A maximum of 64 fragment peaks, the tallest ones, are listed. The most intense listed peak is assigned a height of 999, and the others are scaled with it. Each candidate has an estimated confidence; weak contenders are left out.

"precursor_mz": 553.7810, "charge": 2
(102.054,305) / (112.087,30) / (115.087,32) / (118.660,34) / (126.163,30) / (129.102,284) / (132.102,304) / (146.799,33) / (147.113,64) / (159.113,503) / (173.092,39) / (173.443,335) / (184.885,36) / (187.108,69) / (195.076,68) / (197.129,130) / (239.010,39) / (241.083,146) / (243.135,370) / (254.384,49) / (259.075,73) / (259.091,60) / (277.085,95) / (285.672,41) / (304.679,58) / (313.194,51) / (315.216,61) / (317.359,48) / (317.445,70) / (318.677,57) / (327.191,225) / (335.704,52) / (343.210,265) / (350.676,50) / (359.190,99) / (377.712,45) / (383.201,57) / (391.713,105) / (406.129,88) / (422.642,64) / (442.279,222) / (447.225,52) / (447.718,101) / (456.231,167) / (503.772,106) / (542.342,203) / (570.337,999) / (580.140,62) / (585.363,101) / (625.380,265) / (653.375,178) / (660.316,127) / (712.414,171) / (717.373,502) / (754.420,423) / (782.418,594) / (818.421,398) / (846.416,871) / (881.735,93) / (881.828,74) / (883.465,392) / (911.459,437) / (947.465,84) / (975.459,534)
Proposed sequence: SVRVQM(ox)EEL
Reliability: 0.99
Monoisotopic mass: 1105.5438 Da | Precursor error: +3.3 ppm | Explained intensity: 65% | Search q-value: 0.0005 | From protein: Plectin (PLEC, Q15149) | Order not fixed by the main ion series: S1-V2
Labelled peaks:
132.102 → y1
187.108 → b2
343.210 → b3
442.279 → b4
570.337 → b5
285.672 → b5^2+
717.373 → b6
359.190 → b6^2+
846.416 → b7
975.459 → b8
243.135 → y2-H2O
653.375 → b6-CH4SO
350.676 → b6-NH3^2+
782.418 → b7-CH4SO
911.459 → b8-CH4SO
159.113 → a2
315.216 → a3
542.342 → a5
818.421 → a7
947.465 → a8
241.083 → EE-H2O internal
259.075 → M(ox)E-H2O internal
259.091 → EE internal
277.085 → M(ox)E internal
406.129 → M(ox)EE internal
102.054 → imm E
112.087 → imm R-NH3

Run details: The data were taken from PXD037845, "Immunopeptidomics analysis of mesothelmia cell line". The sample material stems from Homo sapiens. Take into account that no protease digestion was applied to these peptides. The instrument used was Orbitrap Fusion.